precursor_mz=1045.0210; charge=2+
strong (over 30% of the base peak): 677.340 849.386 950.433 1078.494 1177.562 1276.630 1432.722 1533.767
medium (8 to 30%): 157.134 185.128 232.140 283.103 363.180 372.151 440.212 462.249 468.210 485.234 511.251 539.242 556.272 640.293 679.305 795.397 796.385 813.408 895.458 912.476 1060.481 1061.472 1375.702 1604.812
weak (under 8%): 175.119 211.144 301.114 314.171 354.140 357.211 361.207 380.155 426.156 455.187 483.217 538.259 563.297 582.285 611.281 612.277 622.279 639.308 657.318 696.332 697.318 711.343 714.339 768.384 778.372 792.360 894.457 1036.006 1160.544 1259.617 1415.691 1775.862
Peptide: ALEGNATGVVVQTGDNTVMGR, 99%
Mods: none | Intensity explained: 88% | Organism: Nematostella vectensis | Measured neutral mass: 2088.027 Da
Ion assignments: 1276.630 -> y12 | 1177.562 -> y11 | 1432.722 -> y14 | 1078.494 -> y10 | 1533.767 -> y15 | 950.433 -> y9 | 677.340 -> y6 | 849.386 -> y8 | 363.180 -> y3 | 556.272 -> b6 | 232.140 -> y2 | 1061.472 -> y10-17 | 796.385 -> b9-17 | 185.128 -> b2 | 1375.702 -> y13 | 1604.812 -> y16 | 157.134 -> a2 | 813.408 -> b9 | 795.397 -> b9-18 | 468.210 -> b5-17 | 1060.481 -> y10-18 | 539.242 -> b6-17 | 912.476 -> b10 | 640.293 -> b7-17 | 283.103 -> int EGN-18 | 485.234 -> b5 | 462.249 -> y4 | 895.458 -> b10-17 | 372.151 -> int EGNA | 301.114 -> int EGN | 175.119 -> y1 | 697.318 -> b8-17 | 792.360 -> y7 | 657.318 -> b7 | 639.308 -> b7-18 | 696.332 -> b8-18 | 563.297 -> y5 | 1036.006 -> prec-18^2 | 357.211 -> int TGVV | 1775.862 -> y18 | 1160.544 -> y11-17 | 1415.691 -> y14-17 | 538.259 -> b6-18 | 314.171 -> b3 | 714.339 -> b8

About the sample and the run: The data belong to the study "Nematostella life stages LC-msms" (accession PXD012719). The sample analysed here came from Nematostella vectensis. The proteins had been digested by trypsin. Instrument = Q Exactive; fragmentation = HCD.